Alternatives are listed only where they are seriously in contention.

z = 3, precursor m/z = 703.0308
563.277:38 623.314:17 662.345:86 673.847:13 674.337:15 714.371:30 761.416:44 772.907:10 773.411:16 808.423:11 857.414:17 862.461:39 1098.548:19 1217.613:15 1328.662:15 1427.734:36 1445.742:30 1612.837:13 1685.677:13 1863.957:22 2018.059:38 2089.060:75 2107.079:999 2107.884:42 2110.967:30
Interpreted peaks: y(5) at 563.277, b(10) 2+ at 623.314, y(6) at 662.345, b(11) 2+ at 673.847, b(12)-H2O 2+ at 714.371, y(7) at 761.416, b(13) 2+ at 772.907, b(13) 2+ isotope at 773.411, b(14) 2+ at 808.423, b(7) at 857.414, y(8) at 862.461, b(9) at 1098.548, b(11)-H2O at 1328.662, b(12)-H2O at 1427.734, b(12) at 1445.742, y(16) at 1863.957, p at 2107.079
Candidate: DKNNEKQIQFTVVATSER - 90%
Mods: none
Formula: C89H147N27O32
Theoretical neutral mass: 2106.0705 Da
Precursor error: +0.0 ppm
Bond coverage: 8 of 17
Precursor neutral mass: 2106.071 Da
Stretches of unproven order: D1-K2, N3-Q7, I8-Q9, T15-R18

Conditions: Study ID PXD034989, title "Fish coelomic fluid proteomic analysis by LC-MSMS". Recorded for this sample: organism: Oncorhynchus mykiss. Enzyme used for proteolysis: trypsin. Spectra from timsTOF Pro.